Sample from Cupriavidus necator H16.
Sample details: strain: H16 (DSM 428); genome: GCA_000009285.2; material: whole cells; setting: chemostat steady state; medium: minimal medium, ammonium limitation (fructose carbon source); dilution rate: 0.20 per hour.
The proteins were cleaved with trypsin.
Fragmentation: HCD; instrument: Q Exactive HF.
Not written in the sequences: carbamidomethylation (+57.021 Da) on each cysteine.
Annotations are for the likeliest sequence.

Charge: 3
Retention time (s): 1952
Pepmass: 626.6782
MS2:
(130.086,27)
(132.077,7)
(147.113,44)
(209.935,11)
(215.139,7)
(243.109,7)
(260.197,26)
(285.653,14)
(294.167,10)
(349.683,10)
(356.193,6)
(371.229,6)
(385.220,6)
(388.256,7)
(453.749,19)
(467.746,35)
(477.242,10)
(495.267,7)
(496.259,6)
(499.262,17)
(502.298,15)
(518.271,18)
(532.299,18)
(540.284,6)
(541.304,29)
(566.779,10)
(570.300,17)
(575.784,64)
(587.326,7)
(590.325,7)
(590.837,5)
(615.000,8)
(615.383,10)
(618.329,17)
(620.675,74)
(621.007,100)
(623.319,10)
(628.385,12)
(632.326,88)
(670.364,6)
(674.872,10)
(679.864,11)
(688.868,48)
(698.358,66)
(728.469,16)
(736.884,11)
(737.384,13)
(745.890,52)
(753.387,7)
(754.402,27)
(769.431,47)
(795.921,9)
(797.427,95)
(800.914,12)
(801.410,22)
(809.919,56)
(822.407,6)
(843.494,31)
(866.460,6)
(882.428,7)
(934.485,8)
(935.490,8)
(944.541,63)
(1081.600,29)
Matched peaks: y1-NH3 = 130.086; y1 = 147.113; int(NQ) = 243.109; y2 = 260.197; b5²⁺ = 285.653; b6²⁺ = 349.683; int(LNQ) = 356.193; y3-NH3 = 371.229; b3 = 385.220; y3 = 388.256; b8²⁺ = 467.746; b4 = 499.262; y4 = 502.298; b9²⁺ = 518.271; y9-H2O²⁺ = 532.299; y9²⁺ = 541.304; b10-H2O²⁺ = 566.779; b5 = 570.300; b10²⁺ = 575.784; y10²⁺ = 590.837; y5 = 615.383; prec-H2O³⁺ = 620.675; prec-NH3³⁺ = 621.007; b11-H2O²⁺ = 623.319; b11²⁺ = 632.326; a6 = 670.364; b12-H2O²⁺ = 679.864; b12²⁺ = 688.868; b6 = 698.358; y6 = 728.469; b13-H2O²⁺ = 736.884; b13-H2O²⁺ M+1 = 737.384; b13²⁺ = 745.890; a7 = 769.431; b7 = 797.427; b14-H2O²⁺ = 800.914; b14-NH3²⁺ = 801.410; b14²⁺ = 809.919; y7 = 843.494; b15²⁺ = 866.460; b8 = 934.485; b8 M+1 = 935.490; y8 = 944.541; y9 = 1081.600
Best candidate: REVNAQVHTDLLNQLK, probability 99%
Bonds covered: 13 of 15 | Neutral mass: 1877.013 Da | Order not fixed by the main ion series: R1-V3
Looks chimeric with: ELQEYISTGGR/2 at m/z 626.81, with y5 = 477.242; y6 = 590.325; y7 = 753.387; y8 = 882.428